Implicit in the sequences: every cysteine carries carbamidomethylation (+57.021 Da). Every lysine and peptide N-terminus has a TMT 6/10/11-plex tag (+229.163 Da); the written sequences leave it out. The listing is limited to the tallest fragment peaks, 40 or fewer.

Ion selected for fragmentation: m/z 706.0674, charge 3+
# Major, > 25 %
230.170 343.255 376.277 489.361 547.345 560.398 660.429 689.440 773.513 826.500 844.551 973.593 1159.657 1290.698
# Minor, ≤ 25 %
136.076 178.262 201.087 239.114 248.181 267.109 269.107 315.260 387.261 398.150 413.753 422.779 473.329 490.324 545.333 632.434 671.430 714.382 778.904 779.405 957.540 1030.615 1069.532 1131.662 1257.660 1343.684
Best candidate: IFGIIAEGEMHEAIK
Confidence in the match: 99%
Competing matches: -
Modified residues: only the fixed ones
Molecular formula: C91[13C]8H160N20[15N]2O26S
Matched intensity: 91%
Backbone bonds with an ion: 14 of 14
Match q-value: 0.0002
Stretches of unproven order: none
Peak identities:
ion	m/z
b4	660.43
y3	560.40
y4	689.44
y1	376.28
intact tag	230.17
b5	773.51
b9	1159.66
y2	489.36
b3	547.35
b6	844.55
b1	343.26
y5	826.50
b10	1290.70
b7	973.59
b8	1030.62
a4	632.43
a1	315.26
y5++	413.75
b2	490.32
internal HE	267.11
y4-H2O	671.43
a9	1131.66
internal MH	269.11
b12++ isotope	779.41
internal AE	201.09
b12++	778.90
y6	957.54
internal EMH	398.15
internal HE-CO	239.11
b11++	714.38
y10	1343.68

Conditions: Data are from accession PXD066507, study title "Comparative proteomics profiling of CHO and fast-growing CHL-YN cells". The sample was prepared from Cricetulus griseus. Digestion was done with trypsin. The mass spectrometer used was Orbitrap Fusion Lumos, with HCD as the fragmentation method.